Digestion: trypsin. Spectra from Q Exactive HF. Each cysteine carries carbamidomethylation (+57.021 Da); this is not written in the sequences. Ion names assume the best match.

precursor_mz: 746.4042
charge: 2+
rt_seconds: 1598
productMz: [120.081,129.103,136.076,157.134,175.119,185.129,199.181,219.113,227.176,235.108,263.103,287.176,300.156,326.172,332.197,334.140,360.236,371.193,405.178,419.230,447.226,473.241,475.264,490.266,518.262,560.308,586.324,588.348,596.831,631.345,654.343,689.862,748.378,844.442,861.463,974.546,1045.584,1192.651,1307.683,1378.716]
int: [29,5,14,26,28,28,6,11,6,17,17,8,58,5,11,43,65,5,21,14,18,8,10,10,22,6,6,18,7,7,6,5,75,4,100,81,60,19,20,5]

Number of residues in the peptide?
Residue count: 13.

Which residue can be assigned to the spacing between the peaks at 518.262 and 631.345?
It works out to 113.083, which fits leucine or isoleucine (L/I) (residue mass 113.084).

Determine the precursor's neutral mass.
Result 1490.794 Da; calc: (m/z − 1.00728) × 2.

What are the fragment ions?
y1 +R 175.119; y3 +GK 360.236; y4 +D 475.264; y5 +L 588.348; y6 +C 748.378; y7 +L 861.463; y8 +L 974.546; y9 +A 1045.584; y10 +F 1192.651; y10++ 596.831; y11 +D 1307.683; y11++ 654.343; y12 +A 1378.716; y12++ 689.862; b2 +LA 185.129; b3 +D 300.156; b4 +F 447.226; b5 +A 518.262; b6 +L 631.345; y7-NH3 844.442; a2 157.134; a4 419.230; a5 490.266; int(LL-CO) 199.181; int(FA) 219.113; int(LL) 227.176; int(DF-CO) 235.108; int(DF) 263.103; int(FAL) 332.197; int(ADF) 334.140; int(ADFA) 405.178; immonium F 120.081

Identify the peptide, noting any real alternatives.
{"LADFALLCLDGKR": "99%"}

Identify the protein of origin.
Lactotransferrin (LTF, P02788), residues 587 to 599.

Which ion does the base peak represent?
mz=861.463; ion=y7; description=the last 7 residues (LCLDGKR), charge 1+

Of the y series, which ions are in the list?
y1, y3, y4, y5, y6, y7, y8, y9, y10, y11 and y12.